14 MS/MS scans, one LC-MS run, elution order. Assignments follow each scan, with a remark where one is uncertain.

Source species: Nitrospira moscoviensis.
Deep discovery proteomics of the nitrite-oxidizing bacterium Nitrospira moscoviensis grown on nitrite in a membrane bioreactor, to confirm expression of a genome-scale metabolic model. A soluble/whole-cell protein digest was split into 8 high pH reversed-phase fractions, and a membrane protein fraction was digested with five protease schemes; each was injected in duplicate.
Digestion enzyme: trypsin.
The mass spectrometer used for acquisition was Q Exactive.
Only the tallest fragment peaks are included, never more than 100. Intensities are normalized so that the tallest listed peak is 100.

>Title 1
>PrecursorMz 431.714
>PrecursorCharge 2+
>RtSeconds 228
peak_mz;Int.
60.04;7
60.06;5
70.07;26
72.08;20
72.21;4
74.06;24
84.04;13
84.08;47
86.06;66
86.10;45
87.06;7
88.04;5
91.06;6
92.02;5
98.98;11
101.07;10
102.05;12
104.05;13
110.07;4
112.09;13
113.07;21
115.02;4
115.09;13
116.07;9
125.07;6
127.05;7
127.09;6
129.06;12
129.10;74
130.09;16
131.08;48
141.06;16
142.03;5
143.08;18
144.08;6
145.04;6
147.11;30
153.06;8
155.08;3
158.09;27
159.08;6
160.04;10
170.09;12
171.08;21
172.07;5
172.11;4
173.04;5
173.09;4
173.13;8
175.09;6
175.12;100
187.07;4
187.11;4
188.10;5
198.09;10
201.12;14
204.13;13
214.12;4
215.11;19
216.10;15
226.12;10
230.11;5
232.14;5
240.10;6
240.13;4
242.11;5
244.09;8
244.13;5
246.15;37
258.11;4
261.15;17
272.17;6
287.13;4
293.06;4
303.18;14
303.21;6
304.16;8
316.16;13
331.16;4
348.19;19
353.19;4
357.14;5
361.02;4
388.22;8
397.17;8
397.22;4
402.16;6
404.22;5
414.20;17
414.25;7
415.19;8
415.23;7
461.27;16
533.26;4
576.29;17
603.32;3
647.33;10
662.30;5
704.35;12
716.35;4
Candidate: [Carbamidomethyl]-TGADLSNK - 90%
Source protein: Plastocyanin-like domain-containing protein (NITMOv2_3660, A0A0K2GHG0)
Location: 1392-1399
Annotation: [(60.04, "imm. S"), (74.06, "imm. T"), (84.08, "imm. K-NH3"), (86.10, "imm. L/I"), (87.06, "imm. N"), (88.04, "imm. D"), (129.10, "y1-H2O"), (130.09, "y1-NH3"), (131.08, "a1"), (147.11, "y1"), (159.08, "b1"), (188.10, "a2"), (198.09, "b2-H2O"), (216.10, "b2"), (244.09, "int(GAD)"), (244.13, "y2-NH3"), (261.15, "y2"), (287.13, "b3"), (331.16, "y3-NH3"), (348.19, "y3"), (402.16, "b4"), (461.27, "y4"), (576.29, "y5"), (647.33, "y6"), (704.35, "y7")]

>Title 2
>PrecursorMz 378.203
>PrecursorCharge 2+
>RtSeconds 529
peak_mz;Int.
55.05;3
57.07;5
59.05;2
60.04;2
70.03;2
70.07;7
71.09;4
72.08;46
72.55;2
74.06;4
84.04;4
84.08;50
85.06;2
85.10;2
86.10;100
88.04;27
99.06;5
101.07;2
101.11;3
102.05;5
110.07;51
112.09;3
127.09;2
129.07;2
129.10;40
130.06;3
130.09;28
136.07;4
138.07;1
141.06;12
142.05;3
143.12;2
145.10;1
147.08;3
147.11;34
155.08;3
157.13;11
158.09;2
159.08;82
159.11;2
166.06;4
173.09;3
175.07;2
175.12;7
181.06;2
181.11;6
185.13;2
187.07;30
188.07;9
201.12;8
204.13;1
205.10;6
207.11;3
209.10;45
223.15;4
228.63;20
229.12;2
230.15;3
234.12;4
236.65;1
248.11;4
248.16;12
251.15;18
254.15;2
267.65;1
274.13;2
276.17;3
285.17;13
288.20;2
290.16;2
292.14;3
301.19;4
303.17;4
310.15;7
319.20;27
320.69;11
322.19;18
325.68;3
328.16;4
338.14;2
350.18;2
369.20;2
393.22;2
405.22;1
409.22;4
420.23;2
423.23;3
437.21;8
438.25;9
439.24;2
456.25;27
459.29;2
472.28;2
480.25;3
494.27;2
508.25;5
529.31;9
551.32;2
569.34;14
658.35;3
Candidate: DALHATK - 99%
Source protein: Chaperonin GroEL (groEL, A0A0K2G9S5)
Location: 397-403
Annotation: [(74.06, "imm. T"), (84.08, "imm. K-NH3"), (86.10, "imm. L/I"), (88.04, "a1"), (101.11, "imm. K"), (110.07, "imm. H"), (129.10, "y1-H2O"), (130.09, "y1-NH3"), (145.10, "int(AT-CO)"), (147.11, "y1"), (155.08, "int(AT-H2O)"), (157.13, "int(AL-CO)"), (159.08, "a2"), (173.09, "int(AT)"), (181.11, "int(HA-CO)"), (185.13, "int(AL)"), (187.07, "b2"), (209.10, "int(HA)"), (223.15, "int(LH-CO)"), (228.63, "y4++"), (230.15, "y2-H2O"), (248.16, "y2"), (251.15, "int(LH)"), (276.17, "y5-H2O++"), (285.17, "y5++"), (292.14, "int(HAT-H2O)"), (301.19, "y3-H2O"), (310.15, "int(HAT)"), (319.20, "y3"), (320.69, "y6++"), (322.19, "int(ALH)"), (369.20, "parent-H2O++"), (393.22, "int(ALHA)"), (409.22, "a4"), (423.23, "int(LHAT)"), (437.21, "b4"), (438.25, "y4-H2O"), (456.25, "y4"), (480.25, "a5"), (508.25, "b5"), (551.32, "y5-H2O"), (569.34, "y5")]

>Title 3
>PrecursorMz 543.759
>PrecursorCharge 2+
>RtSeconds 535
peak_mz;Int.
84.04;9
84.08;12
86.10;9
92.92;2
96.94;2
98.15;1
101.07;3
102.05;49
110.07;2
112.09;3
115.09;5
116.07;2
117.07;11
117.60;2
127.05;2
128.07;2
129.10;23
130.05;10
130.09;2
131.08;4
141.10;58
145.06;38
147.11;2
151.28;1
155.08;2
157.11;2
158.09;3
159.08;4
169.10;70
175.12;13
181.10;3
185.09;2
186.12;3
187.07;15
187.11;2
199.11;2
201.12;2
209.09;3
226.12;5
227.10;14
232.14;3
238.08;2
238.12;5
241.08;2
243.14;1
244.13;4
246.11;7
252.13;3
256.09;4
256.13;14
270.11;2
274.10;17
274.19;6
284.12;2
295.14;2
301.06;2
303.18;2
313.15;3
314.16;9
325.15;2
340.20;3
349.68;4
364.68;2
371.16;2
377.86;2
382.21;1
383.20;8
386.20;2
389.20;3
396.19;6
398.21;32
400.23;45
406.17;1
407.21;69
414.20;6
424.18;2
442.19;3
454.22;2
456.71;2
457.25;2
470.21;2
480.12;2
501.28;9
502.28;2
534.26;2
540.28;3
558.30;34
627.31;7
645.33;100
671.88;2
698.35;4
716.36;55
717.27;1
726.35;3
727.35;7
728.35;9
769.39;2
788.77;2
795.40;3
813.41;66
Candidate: SGEPASGTPAGR - 99%
Source protein: Uncharacterized protein (NITMOv2_4476, A0A0K2GIT2)
Location: 78-89
Annotation: [(84.04, "imm. E-H2O"), (102.05, "imm. E"), (112.09, "imm. R-NH3"), (117.07, "a2"), (127.05, "b2-H2O"), (131.08, "int(AS-CO)"), (141.10, "int(PA-CO)"), (145.06, "b2"), (157.11, "y1-H2O"), (158.09, "y1-NH3"), (159.08, "int(AS)"), (169.10, "int(PA)"), (175.12, "y1"), (181.10, "int(TP-H2O)"), (187.07, "int(GE)"), (199.11, "int(TP)"), (209.09, "int(EP-H2O)"), (226.12, "int(PAG)"), (227.10, "int(EP)"), (232.14, "y2"), (238.12, "int(PAS-H2O)"), (246.11, "a3"), (256.09, "b3-H2O"), (256.13, "int(PAS)"), (274.10, "b3"), (284.12, "int(GEP)"), (303.18, "y3"), (313.15, "int(PASG)"), (314.16, "y7-H2O++"), (349.68, "y8-H2O++"), (371.16, "b4"), (383.20, "y4-NH3"), (398.21, "y9-H2O++"), (400.23, "y4"), (407.21, "y9++"), (414.20, "a5"), (424.18, "b5-H2O"), (442.19, "b5"), (501.28, "y5"), (540.28, "y6-H2O"), (558.30, "y6"), (627.31, "y7-H2O"), (645.33, "y7"), (698.35, "y8-H2O"), (716.36, "y8"), (813.41, "y9")]

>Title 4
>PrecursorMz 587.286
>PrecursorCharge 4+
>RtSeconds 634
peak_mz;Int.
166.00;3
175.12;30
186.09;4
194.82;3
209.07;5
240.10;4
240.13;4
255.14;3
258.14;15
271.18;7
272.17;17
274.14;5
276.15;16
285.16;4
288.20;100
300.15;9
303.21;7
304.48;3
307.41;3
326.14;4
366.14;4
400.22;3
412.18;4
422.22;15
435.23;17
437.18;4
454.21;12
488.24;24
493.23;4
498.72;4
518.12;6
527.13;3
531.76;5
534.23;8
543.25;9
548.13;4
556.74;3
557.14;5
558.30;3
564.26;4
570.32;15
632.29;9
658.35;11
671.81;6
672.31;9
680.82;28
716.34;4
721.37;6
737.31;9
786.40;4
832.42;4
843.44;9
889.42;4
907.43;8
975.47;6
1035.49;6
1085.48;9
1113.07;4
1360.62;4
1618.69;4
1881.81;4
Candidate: KAASATGAQGAAPGGNGAGETKTDEK with an M+1 precursor - 90%
Source protein: Chaperone protein DnaK (dnaK, A0A0K2GDF1)
Location: 600-625
Annotation: [(186.09, "int(GAG)"), (240.13, "int(AAP)"), (258.14, "y2-H2O"), (271.18, "b3"), (276.15, "y2"), (285.16, "b7-H2O++"), (326.14, "int(PGGN)"), (422.22, "b10++"), (454.21, "y8++"), (632.29, "y13++"), (658.35, "b8"), (671.81, "y14-H2O++"), (672.31, "y14-NH3++"), (680.82, "y14++"), (716.34, "y15++"), (721.37, "y6"), (786.40, "b9"), (832.42, "y7-H2O"), (843.44, "b10"), (889.42, "y8-H2O"), (907.43, "y8"), (1035.49, "y10"), (1360.62, "y14")]

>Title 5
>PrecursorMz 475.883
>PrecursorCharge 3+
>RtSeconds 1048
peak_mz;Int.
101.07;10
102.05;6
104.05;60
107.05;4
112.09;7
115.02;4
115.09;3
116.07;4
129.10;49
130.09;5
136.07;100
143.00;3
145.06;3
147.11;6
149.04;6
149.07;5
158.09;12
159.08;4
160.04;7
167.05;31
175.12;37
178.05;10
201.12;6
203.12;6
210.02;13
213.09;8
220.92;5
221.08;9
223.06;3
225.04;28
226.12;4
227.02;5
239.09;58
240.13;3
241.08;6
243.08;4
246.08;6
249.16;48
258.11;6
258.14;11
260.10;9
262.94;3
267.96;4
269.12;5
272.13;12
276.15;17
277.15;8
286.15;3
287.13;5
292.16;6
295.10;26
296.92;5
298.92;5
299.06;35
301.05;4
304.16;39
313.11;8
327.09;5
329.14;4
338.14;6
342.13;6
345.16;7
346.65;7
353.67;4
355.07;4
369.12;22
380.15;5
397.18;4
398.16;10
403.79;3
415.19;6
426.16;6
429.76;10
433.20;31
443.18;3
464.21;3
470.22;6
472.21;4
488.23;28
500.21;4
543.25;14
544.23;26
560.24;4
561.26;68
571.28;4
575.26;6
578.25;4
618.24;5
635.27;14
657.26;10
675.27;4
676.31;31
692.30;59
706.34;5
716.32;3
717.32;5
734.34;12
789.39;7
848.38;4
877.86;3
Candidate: YKGN[Deamidated]NGVMQEER - 65%; else YKGNN[Deamidated]GVMQEER - 30%
Too few site-determining ions to place the modification firmly.
Source protein: Uncharacterized protein (NITMOv2_1100, A0A0K2G985)
Location: 8-19
Annotation (best match): [(101.07, "imm. Q"), (102.05, "imm. E"), (104.05, "imm. M"), (112.09, "imm. R-NH3"), (136.07, "imm. Y"), (158.09, "y1-NH3"), (175.12, "y1"), (260.10, "int(MQ)"), (272.13, "y4-H2O++"), (286.15, "y2-H2O"), (287.13, "y2-NH3"), (292.16, "b2"), (304.16, "y2"), (338.14, "y5-NH3++"), (346.65, "y5++"), (415.19, "y3-H2O"), (433.20, "y3"), (464.21, "b4"), (543.25, "y4-H2O"), (544.23, "y4-NH3"), (560.24, "b5-H2O"), (561.26, "y4"), (578.25, "b5"), (618.24, "b6-NH3"), (635.27, "b6"), (675.27, "y5-NH3"), (692.30, "y5"), (717.32, "b7-NH3"), (734.34, "b7")]

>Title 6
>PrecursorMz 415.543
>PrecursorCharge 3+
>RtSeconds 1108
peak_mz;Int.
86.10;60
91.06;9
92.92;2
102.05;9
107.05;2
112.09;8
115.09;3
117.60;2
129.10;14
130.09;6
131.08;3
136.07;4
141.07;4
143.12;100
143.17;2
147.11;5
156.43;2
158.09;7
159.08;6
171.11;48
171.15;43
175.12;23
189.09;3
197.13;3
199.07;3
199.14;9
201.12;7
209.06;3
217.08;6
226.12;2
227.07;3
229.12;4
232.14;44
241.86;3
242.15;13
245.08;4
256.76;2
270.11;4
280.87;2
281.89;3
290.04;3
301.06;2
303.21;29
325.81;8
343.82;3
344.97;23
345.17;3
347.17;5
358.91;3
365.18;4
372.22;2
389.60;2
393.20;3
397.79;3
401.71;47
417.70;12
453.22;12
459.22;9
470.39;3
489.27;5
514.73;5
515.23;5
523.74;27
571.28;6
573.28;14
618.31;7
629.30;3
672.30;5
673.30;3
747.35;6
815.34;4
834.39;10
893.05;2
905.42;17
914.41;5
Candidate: VVEDIGREN[Deamidated]GR - 99%
Source protein: 3-oxoacyl-[acyl-carrier-protein] reductase FabG (fabG, A0A0K2G7G5)
Location: 46-56
Annotation: [(86.10, "imm. L/I"), (102.05, "imm. E"), (112.09, "imm. R-NH3"), (158.09, "y1-NH3"), (171.15, "a2"), (175.12, "y1"), (199.14, "b2"), (232.14, "y2"), (345.17, "y6++"), (347.17, "y3"), (393.20, "y7-NH3++"), (401.71, "y7++"), (459.22, "y8++"), (514.73, "y9-H2O++"), (515.23, "y9-NH3++"), (523.74, "y9++"), (573.28, "y10++"), (672.30, "y6-NH3")]

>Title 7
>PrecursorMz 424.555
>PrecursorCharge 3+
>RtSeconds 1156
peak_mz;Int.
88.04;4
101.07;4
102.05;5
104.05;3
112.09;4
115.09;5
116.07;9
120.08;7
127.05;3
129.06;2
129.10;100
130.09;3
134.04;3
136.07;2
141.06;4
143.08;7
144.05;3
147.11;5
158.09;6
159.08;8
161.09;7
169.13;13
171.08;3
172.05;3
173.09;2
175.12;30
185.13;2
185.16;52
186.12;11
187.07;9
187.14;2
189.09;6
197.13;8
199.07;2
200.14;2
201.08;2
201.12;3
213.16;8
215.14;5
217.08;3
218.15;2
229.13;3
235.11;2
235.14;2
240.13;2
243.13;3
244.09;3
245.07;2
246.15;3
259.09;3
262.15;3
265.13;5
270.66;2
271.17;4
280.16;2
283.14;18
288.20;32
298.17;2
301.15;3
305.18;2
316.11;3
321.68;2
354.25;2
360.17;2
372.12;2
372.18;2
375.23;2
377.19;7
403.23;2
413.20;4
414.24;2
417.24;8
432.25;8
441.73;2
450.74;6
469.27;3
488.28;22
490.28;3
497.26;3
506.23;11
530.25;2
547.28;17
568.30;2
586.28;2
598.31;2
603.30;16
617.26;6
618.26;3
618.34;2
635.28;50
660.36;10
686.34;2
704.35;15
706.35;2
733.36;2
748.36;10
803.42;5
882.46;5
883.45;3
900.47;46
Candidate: AN[Deamidated]GKPVTDAEIR - 98%
Source protein: DUF5069 domain-containing protein (NITMOv2_3723, A0A0K2GGM7)
Location: 78-89
Annotation: [(88.04, "imm. D"), (102.05, "imm. E"), (112.09, "imm. R-NH3"), (158.09, "y1-NH3"), (159.08, "a2"), (175.12, "y1"), (187.07, "b2"), (244.09, "b3"), (271.17, "y2-NH3"), (280.16, "int(PVT-H2O)"), (288.20, "y2"), (298.17, "int(PVT)"), (301.15, "int(N[Deamidated]GK)"), (316.11, "int(DAE)"), (372.18, "b4"), (413.20, "int(PVTD)"), (417.24, "y3"), (441.73, "y8-H2O++"), (450.74, "y8++"), (488.28, "y4"), (568.30, "b6"), (586.28, "y5-NH3"), (603.30, "y5"), (686.34, "y6-H2O"), (704.35, "y6"), (803.42, "y7"), (882.46, "y8-H2O"), (883.45, "y8-NH3"), (900.47, "y8")]

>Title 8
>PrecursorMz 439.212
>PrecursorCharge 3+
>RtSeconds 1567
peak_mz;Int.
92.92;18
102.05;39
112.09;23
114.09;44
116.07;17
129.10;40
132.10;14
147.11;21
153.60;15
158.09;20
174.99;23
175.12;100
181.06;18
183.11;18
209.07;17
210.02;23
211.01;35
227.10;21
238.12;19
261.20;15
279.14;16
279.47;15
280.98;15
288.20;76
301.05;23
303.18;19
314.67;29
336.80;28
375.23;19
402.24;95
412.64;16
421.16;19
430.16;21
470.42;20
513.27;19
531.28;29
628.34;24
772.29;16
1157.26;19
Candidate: LNTDENPEVAGR with an M+1 precursor - 90%
Source protein: Thioredoxin (trxA, A0A0K2GBA9)
Location: 76-87
Annotation: [(102.05, "imm. E"), (112.09, "imm. R-NH3"), (158.09, "y1-NH3"), (175.12, "y1"), (303.18, "y3"), (314.67, "y6++"), (402.24, "y4"), (513.27, "y5-H2O"), (531.28, "y5"), (628.34, "y6")]

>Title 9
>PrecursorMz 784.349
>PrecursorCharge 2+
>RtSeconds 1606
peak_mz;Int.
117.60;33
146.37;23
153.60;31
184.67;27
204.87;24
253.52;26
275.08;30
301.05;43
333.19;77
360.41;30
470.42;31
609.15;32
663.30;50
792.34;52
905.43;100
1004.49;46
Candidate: ETGFEVEVITGEEE - 45%
Annotation: [(663.30, "b6"), (792.34, "b7"), (1004.49, "b9")]

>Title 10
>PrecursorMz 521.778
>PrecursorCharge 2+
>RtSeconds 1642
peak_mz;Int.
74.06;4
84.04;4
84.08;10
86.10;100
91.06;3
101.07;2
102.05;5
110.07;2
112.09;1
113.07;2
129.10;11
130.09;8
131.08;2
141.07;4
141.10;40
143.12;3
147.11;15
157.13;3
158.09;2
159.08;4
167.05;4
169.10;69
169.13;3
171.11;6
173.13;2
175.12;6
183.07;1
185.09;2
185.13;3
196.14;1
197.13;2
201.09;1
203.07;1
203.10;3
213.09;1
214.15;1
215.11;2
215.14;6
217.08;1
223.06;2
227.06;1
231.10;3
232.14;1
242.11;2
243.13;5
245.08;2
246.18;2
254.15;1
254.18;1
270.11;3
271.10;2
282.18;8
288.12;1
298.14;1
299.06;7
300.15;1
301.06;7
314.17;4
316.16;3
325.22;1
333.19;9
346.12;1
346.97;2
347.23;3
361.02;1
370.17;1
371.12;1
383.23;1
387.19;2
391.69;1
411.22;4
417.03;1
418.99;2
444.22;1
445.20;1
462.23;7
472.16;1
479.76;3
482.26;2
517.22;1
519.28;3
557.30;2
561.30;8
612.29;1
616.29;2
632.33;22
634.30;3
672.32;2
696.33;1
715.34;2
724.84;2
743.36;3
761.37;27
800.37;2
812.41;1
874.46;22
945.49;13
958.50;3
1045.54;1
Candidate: PAIEAVETGR - 99%
Source protein: Valine--tRNA ligase (valS, A0A0K2GDE5)
Location: 385-394
Annotation: [(74.06, "imm. T"), (84.04, "imm. E-H2O"), (86.10, "imm. L/I"), (102.05, "imm. E"), (112.09, "imm. R-NH3"), (131.08, "int(TG-CO)"), (141.07, "int(TG-H2O)"), (141.10, "a2"), (143.12, "int(AV-CO)"), (157.13, "int(AI-CO)"), (158.09, "y1-NH3"), (159.08, "int(TG)"), (169.10, "b2"), (171.11, "int(AV)"), (175.12, "y1"), (183.07, "int(EA-H2O)"), (185.13, "int(AI)"), (201.09, "int(EA)"), (203.10, "int(ET-CO)"), (213.09, "int(ET-H2O)"), (215.11, "y2-NH3"), (215.14, "int(IE-CO)"), (231.10, "int(ET)"), (232.14, "y2"), (243.13, "int(IE)"), (254.18, "a3"), (270.11, "int(ETG-H2O)"), (282.18, "b3"), (288.12, "int(ETG)"), (300.15, "int(EAV)"), (314.17, "int(AIE)"), (316.16, "y3-NH3"), (333.19, "y3"), (383.23, "a4"), (411.22, "b4"), (444.22, "y4-H2O"), (445.20, "y4-NH3"), (462.23, "y4"), (482.26, "b5"), (561.30, "y5"), (632.33, "y6"), (743.36, "y7-H2O"), (761.37, "y7"), (874.46, "y8"), (945.49, "y9")]

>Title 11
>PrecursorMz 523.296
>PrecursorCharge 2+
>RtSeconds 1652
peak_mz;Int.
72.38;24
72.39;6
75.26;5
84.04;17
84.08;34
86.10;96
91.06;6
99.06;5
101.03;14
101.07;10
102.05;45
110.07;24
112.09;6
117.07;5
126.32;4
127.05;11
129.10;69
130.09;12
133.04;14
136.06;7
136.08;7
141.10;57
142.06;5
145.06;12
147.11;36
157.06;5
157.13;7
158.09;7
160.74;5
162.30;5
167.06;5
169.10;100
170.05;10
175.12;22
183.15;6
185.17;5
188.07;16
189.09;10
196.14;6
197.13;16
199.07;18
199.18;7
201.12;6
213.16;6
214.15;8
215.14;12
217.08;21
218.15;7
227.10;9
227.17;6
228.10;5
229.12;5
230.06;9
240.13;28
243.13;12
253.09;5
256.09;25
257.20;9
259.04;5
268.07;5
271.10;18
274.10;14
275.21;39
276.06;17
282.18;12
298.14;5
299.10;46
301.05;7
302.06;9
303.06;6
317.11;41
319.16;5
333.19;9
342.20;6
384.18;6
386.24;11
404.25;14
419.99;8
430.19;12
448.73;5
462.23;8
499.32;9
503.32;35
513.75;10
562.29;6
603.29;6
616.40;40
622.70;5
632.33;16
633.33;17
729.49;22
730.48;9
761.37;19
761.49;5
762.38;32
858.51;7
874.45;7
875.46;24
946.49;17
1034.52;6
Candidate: [Carbamyl]-GSELIVEKK - 85%
Source protein: Putative Nitrite oxidoreductase, cytochrome c containing membrane subunit (NITMOv2_3640, A0A0K2GHE3)
Location: 191-199
Annotation: [(84.04, "imm. E-H2O"), (84.08, "imm. K-NH3"), (86.10, "imm. L/I"), (101.03, "b1"), (102.05, "imm. E"), (129.10, "y1-H2O"), (130.09, "y1-NH3"), (147.11, "y1"), (170.05, "b2-H2O"), (188.07, "b2"), (257.20, "y2-H2O"), (275.21, "y2"), (299.10, "b3-H2O"), (317.11, "b3"), (342.20, "int(IVE)"), (386.24, "y3-H2O"), (404.25, "y3"), (430.19, "b4"), (503.32, "y4"), (616.40, "y5"), (729.49, "y6"), (858.51, "y7")]

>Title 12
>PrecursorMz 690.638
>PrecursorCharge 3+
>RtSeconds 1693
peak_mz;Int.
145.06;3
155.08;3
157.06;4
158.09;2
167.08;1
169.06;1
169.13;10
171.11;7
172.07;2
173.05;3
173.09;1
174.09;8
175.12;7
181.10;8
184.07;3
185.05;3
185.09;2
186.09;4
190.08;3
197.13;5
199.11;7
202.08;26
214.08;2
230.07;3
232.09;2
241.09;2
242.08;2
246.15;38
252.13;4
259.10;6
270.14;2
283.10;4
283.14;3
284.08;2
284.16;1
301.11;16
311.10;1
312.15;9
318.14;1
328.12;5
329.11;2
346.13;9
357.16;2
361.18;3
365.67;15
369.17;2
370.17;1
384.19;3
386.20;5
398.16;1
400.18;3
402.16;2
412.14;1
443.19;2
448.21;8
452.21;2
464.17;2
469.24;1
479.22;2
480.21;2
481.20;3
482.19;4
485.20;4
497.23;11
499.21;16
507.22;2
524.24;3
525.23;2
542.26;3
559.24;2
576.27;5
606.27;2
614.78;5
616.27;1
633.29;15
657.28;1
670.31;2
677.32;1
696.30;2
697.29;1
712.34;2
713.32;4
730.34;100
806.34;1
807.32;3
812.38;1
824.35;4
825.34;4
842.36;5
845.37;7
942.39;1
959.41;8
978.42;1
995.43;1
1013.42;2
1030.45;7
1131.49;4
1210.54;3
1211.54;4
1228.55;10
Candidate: NSGSPVN[Deamidated]GQPTANDPGQSDAR - 98%
Source protein: Uncharacterized protein (NITMOv2_0568, A0A0K2G824)
Location: 38-58
Annotation: [(145.06, "int(SG)"), (155.08, "int(PG)"), (158.09, "y1-NH3"), (167.08, "int(SP-H2O)"), (169.13, "int(PV-CO)"), (171.11, "int(PT-CO)"), (173.05, "int(N[Deamidated]G)"), (173.09, "int(TA)"), (174.09, "a2"), (175.12, "y1"), (181.10, "y3++"), (184.07, "b2-H2O"), (185.05, "b2-NH3"), (185.09, "int(SP)"), (186.09, "int(GQ)"), (197.13, "int(PV)"), (199.11, "int(PT)"), (202.08, "b2"), (214.08, "int(SGS-H2O)"), (230.07, "int(ND)"), (232.09, "int(SGS)"), (241.09, "b3-H2O"), (242.08, "b3-NH3"), (246.15, "y2"), (252.13, "int(PTA-H2O)"), (259.10, "b3"), (270.14, "int(PTA)"), (283.14, "int(GQP)"), (284.16, "int(SPV)"), (301.11, "int(N[Deamidated]GQ)"), (312.15, "int(PVN[Deamidated])"), (318.14, "a4"), (328.12, "b4-H2O"), (329.11, "b4-NH3"), (346.13, "b4"), (357.16, "y7-NH3++"), (361.18, "y3"), (365.67, "y7++"), (369.17, "int(PVN[Deamidated]G)"), (384.19, "int(GQPT)"), (398.16, "int(N[Deamidated]GQP)"), (400.18, "int(VN[Deamidated]GQ)"), (402.16, "int(TAND)"), (443.19, "b5"), (448.21, "y4"), (480.21, "y9++"), (485.20, "int(PGQSD)"), (497.23, "int(PVN[Deamidated]GQ)"), (499.21, "int(PTAND)"), (507.22, "y10-NH3++"), (524.24, "b6-H2O"), (542.26, "b6"), (559.24, "y5-NH3"), (576.27, "y5"), (606.27, "y12-NH3++"), (614.78, "y12++"), (616.27, "y6-NH3"), (633.29, "y6"), (657.28, "b7"), (712.34, "y7-H2O"), (713.32, "y7-NH3"), (730.34, "y7"), (824.35, "b9-H2O"), (842.36, "b9"), (845.37, "y8"), (942.39, "y9-NH3"), (959.41, "y9"), (1013.42, "y10-NH3"), (1030.45, "y10"), (1131.49, "y11"), (1210.54, "y12-H2O"), (1211.54, "y12-H2O iso1"), (1228.55, "y12")]

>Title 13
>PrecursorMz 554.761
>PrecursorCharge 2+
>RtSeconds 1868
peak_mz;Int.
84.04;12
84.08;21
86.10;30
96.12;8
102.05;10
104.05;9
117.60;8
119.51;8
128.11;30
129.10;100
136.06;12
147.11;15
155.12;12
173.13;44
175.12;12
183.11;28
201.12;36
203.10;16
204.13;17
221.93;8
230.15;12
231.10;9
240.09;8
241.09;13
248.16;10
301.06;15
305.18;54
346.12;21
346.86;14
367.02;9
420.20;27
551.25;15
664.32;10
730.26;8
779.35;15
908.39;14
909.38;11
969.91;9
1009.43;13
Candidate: VTEDLMD[Carbamidomethyl]TK - 70%
Annotation: [(84.04, "imm. E-H2O"), (84.08, "imm. K-NH3"), (86.10, "imm. L/I"), (102.05, "imm. E"), (104.05, "imm. M"), (129.10, "y1-H2O"), (147.11, "y1"), (173.13, "a2"), (183.11, "b2-H2O"), (201.12, "b2"), (230.15, "y2-H2O"), (248.16, "y2"), (346.12, "int(TED)"), (420.20, "y3"), (551.25, "y4"), (664.32, "y5"), (779.35, "y6"), (908.39, "y7"), (1009.43, "y8")]

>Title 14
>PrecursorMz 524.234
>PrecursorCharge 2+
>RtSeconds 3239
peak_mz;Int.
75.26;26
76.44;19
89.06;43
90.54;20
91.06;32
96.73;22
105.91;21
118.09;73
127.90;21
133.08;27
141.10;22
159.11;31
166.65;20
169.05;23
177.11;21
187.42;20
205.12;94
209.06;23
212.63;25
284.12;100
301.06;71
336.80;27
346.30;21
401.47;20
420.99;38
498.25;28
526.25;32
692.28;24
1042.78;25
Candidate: PADLEMGESV - 75%
Annotation: [(118.09, "y1"), (141.10, "a2"), (205.12, "y2"), (284.12, "b3"), (526.25, "b5")]